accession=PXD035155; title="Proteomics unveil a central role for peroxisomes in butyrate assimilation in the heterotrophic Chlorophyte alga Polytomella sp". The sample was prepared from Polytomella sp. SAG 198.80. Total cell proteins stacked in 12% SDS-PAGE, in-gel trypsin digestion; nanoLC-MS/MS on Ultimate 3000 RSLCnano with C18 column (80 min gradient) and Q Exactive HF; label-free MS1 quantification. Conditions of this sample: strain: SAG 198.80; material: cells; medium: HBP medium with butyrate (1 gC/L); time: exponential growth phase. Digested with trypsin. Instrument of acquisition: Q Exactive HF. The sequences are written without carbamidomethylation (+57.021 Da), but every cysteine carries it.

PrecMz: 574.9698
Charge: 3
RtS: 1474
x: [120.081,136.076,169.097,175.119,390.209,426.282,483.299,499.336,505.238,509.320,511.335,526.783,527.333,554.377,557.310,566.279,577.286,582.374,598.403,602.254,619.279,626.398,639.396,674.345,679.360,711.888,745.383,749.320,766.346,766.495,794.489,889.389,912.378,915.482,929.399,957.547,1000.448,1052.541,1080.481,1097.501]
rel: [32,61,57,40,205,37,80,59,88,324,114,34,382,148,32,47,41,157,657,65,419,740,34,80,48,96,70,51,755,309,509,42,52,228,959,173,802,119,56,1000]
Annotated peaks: imm(F) = 120.081; imm(Y) = 136.076; internal PA = 169.097; y(1) = 175.119; y(3) = 390.209; b(4) = 426.282; a(5) = 499.336; y(4) = 505.238; b(5)-H2O = 509.320; b(5) = 527.333; a(6) = 598.403; y(5)-NH3 = 602.254; y(5) = 619.279; b(6) = 626.398; y(6)-NH3 = 749.320; y(6) = 766.346; a(8) = 766.495; b(8) = 794.489; y(7)-NH3 = 912.378; b(9) = 957.547; y(8) = 1000.448; y(9)-NH3 = 1080.481; y(9) = 1097.501
Sequence: RAVVTVPAYFNDSQR (99%)
Chemical formula: C76H119N23O23 | Calculated mass: 1721.8849 Da | Backbone bonds with an ion: 10 of 14 | Order not fixed by the main ion series: R1-V4, S13-Q14